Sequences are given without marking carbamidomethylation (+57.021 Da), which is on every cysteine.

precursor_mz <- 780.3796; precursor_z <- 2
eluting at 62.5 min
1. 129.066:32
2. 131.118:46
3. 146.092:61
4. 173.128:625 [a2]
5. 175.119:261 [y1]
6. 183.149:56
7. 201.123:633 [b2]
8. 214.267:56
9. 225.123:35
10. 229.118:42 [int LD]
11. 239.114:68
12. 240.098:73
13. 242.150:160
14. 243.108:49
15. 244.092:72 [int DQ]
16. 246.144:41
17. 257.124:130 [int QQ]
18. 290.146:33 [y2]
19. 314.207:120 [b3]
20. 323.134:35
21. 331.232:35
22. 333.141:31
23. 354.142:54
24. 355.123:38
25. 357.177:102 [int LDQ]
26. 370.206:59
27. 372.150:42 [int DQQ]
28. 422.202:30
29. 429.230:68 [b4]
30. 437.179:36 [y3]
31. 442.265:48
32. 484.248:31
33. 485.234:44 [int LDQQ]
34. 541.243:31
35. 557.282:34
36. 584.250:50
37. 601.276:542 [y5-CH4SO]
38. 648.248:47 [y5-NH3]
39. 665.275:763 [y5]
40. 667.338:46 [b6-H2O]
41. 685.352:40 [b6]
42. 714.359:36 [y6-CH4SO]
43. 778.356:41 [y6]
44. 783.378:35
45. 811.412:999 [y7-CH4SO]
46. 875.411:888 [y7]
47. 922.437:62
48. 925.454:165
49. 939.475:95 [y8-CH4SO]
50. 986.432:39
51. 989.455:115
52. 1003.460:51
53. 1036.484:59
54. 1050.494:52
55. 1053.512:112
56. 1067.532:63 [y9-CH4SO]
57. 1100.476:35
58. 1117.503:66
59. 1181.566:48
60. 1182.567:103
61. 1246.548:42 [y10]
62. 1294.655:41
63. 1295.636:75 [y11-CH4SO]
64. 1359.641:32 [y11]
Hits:
- TVLDQQPIPMM(+15.99)DR - high, 90%
- TVLDQQPIPM(+15.99)MDR - very low, 5%
Molecular formula: C65H110N18O22S2
Theoretical neutral mass: 1558.7483 Da
Mass error: -2.4 ppm
Explained intensity: 73%
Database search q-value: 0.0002
Precursor neutral mass: 1558.745 Da

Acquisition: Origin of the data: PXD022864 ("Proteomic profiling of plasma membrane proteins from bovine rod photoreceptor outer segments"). Organisms in this study: Bos taurus and Mus musculus. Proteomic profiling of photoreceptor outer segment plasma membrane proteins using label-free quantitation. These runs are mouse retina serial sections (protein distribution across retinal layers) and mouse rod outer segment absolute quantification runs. Experimental condition: material: retina serial section; section number: 2. The proteins were cleaved with trypsin. Spectra were recorded on Q Exactive HF using HCD fragmentation.